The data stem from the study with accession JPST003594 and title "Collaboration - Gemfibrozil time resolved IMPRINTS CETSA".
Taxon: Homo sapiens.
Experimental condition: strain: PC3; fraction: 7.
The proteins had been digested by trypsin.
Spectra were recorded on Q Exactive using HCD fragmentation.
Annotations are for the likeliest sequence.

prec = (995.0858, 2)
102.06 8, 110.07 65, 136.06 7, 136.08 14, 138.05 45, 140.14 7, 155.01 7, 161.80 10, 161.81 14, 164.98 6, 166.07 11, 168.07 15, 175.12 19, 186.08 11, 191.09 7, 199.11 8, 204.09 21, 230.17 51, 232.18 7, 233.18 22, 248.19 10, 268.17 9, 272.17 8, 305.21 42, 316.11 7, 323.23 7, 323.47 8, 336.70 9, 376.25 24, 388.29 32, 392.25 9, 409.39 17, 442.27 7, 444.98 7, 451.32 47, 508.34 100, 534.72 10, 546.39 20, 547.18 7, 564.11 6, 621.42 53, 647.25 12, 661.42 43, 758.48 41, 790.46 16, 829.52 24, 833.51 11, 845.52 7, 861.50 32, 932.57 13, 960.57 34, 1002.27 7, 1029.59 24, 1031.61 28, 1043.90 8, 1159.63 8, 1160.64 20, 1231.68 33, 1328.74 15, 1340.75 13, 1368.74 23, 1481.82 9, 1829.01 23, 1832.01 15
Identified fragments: 508.34 (y2+) | 110.07 (immonium H) | 621.42 (y3+) | 451.32 (y1+) | 661.42 (b3+) | 305.21 (cleaved tag) | 758.48 (y4+) | 960.57 (b6+) | 1231.68 (b9+) | 861.50 (b5+) | 1031.61 (b7+) | 829.52 (y5+) | 1029.59 (y7+) | 1368.74 (b10+) | 1160.64 (b8+) | 546.39 (b2+) | 790.46 (b4+) | 1328.74 (y10+) | 932.57 (a6+) | 1340.75 (a10+) | 833.51 (a5+) | 1481.82 (b11+) | 102.06 (immonium E) | 316.11 (DEA internal)
ID: K[TMTpro]LDEAVAEAHLGK[TMTpro] [0.95]
Chemical formula: C76[13C]14H151N19[15N]4O26
Precursor error: +0.9 ppm
Matched intensity: 58%
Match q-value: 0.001
Taxon: Homo sapiens
Neutral mass: 1988.157 Da